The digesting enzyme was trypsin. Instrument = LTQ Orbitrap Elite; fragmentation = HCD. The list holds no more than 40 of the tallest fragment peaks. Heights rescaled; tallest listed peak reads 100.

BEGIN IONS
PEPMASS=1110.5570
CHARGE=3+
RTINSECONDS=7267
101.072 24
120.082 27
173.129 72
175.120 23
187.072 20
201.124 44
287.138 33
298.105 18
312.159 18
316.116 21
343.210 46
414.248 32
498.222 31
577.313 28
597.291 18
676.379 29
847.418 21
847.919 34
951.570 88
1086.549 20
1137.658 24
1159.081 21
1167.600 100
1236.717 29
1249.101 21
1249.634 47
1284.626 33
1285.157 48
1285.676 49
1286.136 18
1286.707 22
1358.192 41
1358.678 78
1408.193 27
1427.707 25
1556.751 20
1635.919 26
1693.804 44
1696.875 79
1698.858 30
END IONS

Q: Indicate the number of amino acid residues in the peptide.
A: The peptide has 29 residues.

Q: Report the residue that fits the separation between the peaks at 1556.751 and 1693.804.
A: The difference is 137.053, which corresponds to histidine (H), residue mass 137.059.

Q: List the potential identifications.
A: {"SLEGEVFAYPTVETIHENNIC[+57.0215]HLVYAPAR": 0.99}

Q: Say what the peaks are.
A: 1167.600 y20 2+, 173.129 a2, 343.210 y3, 1693.804 y14, 201.124 b2, 1358.192 y23 2+, 847.919 y14 2+ 13C, 1284.626 y22 2+, 414.248 y4, 498.222 b5-H2O, 676.379 y6, 577.313 y5, 120.082 imm(F), 1427.707 y12, 175.120 y1, 316.116 internal-EGE, 1249.101 y21 2+, 1159.081 y20-NH3 2+, 847.418 y14 2+, 187.072 internal-EG, 1556.751 y13, 1086.549 y9, 298.105 internal-EGE-H2O, 312.159 b3-H2O, 597.291 b6-H2O

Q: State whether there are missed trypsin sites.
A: None present.

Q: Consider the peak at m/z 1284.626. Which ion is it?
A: The ion y22 2+ gives the peak at m/z 1284.626; it corresponds to the last 22 residues (AYPTVETIHENNICHLVYAPAR), charge 2+.

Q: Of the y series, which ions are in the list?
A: y1, y3, y4, y5, y6, y9, y12, y13, y14, y20, y21, y22 and y23.